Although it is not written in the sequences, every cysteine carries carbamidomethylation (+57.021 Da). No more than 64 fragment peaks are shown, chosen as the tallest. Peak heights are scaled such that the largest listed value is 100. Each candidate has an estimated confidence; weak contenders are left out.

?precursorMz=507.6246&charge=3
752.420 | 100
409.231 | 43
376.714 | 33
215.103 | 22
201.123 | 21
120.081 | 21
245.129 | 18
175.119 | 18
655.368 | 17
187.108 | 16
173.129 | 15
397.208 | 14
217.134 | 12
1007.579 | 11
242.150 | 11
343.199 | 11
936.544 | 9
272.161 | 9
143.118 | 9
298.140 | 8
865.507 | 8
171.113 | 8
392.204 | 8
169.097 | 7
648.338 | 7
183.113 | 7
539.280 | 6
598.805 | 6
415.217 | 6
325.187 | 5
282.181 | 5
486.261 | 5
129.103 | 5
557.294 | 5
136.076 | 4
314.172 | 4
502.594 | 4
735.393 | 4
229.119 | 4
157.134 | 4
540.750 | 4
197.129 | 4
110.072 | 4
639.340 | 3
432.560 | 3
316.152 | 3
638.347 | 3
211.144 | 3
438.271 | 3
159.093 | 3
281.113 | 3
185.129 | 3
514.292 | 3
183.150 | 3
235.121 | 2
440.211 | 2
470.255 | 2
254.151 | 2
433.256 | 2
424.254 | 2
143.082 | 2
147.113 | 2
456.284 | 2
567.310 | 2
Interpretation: VDVTVAALPFVPHR (high, 99%)
Modifications: none | Elemental formula: C71H113N19O18 | Monoisotopic mass: 1519.8511 Da | Precursor mass error: +0.6 ppm | Intensity explained: 85% | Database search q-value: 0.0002
Peak identities: 752.420 is y6+, 409.231 is y3+, 376.714 is y6++, 215.103 is b2+, 201.123 is int VT, 120.081 is immonium F, 245.129 is int PF, 175.119 is y1+, 655.368 is y5+, 187.108 is a2+, 173.129 is int VT-CO, 397.208 is b4-H2O+, 217.134 is int PF-CO, 1007.579 is y9+, 242.150 is int VAA, 343.199 is int TVAA, 936.544 is y8+, 272.161 is int TVA, 143.118 is int VA-CO, 298.140 is int DVT-H2O, 865.507 is y7+, 171.113 is int VA, 392.204 is y3-NH3+, 183.113 is int VT-H2O, 415.217 is b4+, 282.181 is int ALP, 314.172 is b3+, 735.393 is y6-NH3+, 157.134 is int AL-CO, 197.129 is int VP, 110.072 is immonium H, 316.152 is int DVT, 638.347 is b7-H2O+, 211.144 is int LP, 185.129 is int AL, 514.292 is b5+, 183.150 is int LP-CO, 235.121 is int PH, 254.151 is int TVA-H2O, 433.256 is y7++, 143.082 is int AA, 567.310 is b6-H2O+

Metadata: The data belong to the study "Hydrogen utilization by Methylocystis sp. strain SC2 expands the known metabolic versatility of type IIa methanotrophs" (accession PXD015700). This one is from Methylocystis hydrogenophila. Recorded for this sample: strain: SC2; material: cells. Digest: trypsin. Recorded on Q Exactive.